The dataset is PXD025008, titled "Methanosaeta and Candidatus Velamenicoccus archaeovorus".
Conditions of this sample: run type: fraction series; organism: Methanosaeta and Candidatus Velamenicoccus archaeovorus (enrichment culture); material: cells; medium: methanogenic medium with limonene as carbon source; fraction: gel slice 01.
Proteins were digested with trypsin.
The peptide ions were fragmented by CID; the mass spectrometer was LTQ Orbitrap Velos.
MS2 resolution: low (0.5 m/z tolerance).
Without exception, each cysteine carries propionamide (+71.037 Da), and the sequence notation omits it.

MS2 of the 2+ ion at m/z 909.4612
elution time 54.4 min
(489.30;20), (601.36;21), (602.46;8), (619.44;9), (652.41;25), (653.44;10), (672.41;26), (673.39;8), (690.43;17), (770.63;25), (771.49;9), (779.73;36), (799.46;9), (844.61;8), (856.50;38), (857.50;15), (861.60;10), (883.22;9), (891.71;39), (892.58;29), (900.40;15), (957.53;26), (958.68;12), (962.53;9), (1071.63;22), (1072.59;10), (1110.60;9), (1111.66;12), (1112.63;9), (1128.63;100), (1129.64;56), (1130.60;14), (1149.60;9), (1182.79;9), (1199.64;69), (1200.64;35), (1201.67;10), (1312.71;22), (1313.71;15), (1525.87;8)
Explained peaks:
| m/z | ion |
|---|---|
| 489.30 | y4 |
| 652.41 | y5 |
| 799.46 | y6 |
| 856.50 | y7 |
| 957.53 | y8 |
| 1071.63 | y9 |
| 1128.63 | y10 |
| 1199.64 | y11 |
| 1312.71 | y12 |
| 779.73 | y15++ |
| 619.44 | b6 |
| 690.43 | b7 |
| 861.60 | b9 |
| 962.53 | b10 |
| 1110.60 | y10-H2O |
| 1111.66 | y10-NH3 |
| 770.63 | y15-H2O++ |
| 601.36 | b6-H2O |
| 672.41 | b7-H2O |
| 1149.60 | b12-NH3 |
| 1525.87 | b15-NH3 |
| 900.40 | precursor-H2O++ |
| 602.46 | b6-H2O 13C |
| 653.44 | y5 13C |
| 857.50 | y7 13C |
| 958.68 | y8 13C |
| 1072.59 | y9 13C |
| 1112.63 | y10-NH3 13C |
| 1129.64 | y10 13C |
| 1200.64 | y11 13C |
| 1313.71 | y12 13C |
Proposed peptide: IFSGTLAGNTGFYNVTR
Estimated confidence: 99%
Modifications: none | Elemental formula: C82H124N22O25 | Matched intensity: 84% | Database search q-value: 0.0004